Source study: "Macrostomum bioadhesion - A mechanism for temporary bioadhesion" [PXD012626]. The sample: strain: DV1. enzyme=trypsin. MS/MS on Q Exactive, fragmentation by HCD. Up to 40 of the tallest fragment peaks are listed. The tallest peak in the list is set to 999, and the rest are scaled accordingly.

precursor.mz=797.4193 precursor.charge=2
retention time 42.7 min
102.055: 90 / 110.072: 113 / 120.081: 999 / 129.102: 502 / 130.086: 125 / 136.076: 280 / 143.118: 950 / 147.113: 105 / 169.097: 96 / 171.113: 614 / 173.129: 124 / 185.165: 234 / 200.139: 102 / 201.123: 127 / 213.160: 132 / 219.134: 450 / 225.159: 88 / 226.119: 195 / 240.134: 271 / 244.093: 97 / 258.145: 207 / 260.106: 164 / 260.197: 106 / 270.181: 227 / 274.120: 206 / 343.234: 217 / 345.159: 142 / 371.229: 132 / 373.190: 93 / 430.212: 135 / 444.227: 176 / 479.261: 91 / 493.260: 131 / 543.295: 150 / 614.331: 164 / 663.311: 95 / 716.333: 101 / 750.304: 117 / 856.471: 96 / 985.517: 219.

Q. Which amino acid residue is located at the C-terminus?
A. That is serine (S).

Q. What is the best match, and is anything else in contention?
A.
1. AVVC[+57.0215]LAKNEFGSVIS	99%

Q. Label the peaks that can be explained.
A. y2 219.134, b2 171.113, b3 270.181, b4 430.212, b5 543.295, b6 614.331, b8 856.471, b9 985.517, b9++ 493.260, y2-H2O 201.123, a2 143.118, int(VI-CO) 185.165, int(AK) 200.139, int(VI) 213.160, int(NE) 244.093, int(VC[+57.0215]) 260.106, int(C[+57.0215]L) 274.120, int(C[+57.0215]LA) 345.159, int(VC[+57.0215]L) 373.190, int(VC[+57.0215]LA) 444.227, imm. E 102.055, imm. F 120.081

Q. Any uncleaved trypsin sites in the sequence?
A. 1 skipped, after K7.

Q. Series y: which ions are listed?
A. y2.

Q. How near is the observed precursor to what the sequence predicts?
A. m/z calculated: 797.4189. Resulting error: +0.5 ppm.